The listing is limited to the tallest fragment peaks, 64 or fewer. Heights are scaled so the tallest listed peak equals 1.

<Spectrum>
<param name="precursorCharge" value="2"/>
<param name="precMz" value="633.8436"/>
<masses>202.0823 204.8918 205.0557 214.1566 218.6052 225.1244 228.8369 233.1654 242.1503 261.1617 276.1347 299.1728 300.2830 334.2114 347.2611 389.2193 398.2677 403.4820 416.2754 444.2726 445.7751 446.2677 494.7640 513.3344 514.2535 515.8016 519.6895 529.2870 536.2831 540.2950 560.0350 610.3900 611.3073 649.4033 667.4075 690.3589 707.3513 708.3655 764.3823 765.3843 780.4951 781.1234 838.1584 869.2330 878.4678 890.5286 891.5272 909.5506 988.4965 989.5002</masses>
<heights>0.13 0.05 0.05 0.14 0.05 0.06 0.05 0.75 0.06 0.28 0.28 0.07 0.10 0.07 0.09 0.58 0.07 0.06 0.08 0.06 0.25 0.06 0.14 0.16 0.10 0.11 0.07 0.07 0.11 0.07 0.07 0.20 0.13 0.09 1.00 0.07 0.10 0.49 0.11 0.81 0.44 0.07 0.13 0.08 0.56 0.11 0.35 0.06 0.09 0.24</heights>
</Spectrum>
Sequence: LFQLGPPS[Phospho]PVK[Label:2H(4)]
How sure: very strong
Modified residues: phosphorylation on S8 and a SILAC label on K11 | Molecular formula: C57H88[2H]4N13O17P | Error: +0.3 ppm | Share of listed intensity explained: 71% | Cleavages seen: 7 of 10 | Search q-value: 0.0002 | Order not shown by the fragments: L1-F2, P9-K11
Labelled peaks:
347.2611: y3
514.2535: y4
611.3073: y5
708.3655: y6
765.3843: y7
878.4678: y8
261.1617: b2
389.2193: b3
416.2754: y4-H3PO4
513.3344: y5-H3PO4
610.3900: y6-H3PO4
690.3589: y6-H2O
667.4075: y7-H3PO4
334.2114: y7-H3PO4++
780.4951: y8-H3PO4
989.5002: y9-NH3
494.7640: y9-H2O++
233.1654: a2
214.1566: int(QL-CO)
242.1503: int(QL)
276.1347: int(FQ)
299.1728: int(QLG)

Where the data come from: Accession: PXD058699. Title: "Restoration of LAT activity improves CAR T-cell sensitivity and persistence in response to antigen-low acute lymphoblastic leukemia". Derived from Homo sapiens. The study asks why CD22BBz CAR T-cells respond poorly to antigen-low leukemia, using SILAC phosphoproteomics. CD22BBz CAR Jurkat cells were co-incubated for 15 minutes with NALM6 cells expressing wild-type or low CD22. Heavy and light CAR-Jurkat cells were mixed per replicate, with label-flip in two of four replicates. Digestion of the proteins employed trypsin. Instrument | Q Exactive HF-X. Processing: isotope clusters collapsed and converted to charge 1; other peaks left as measured.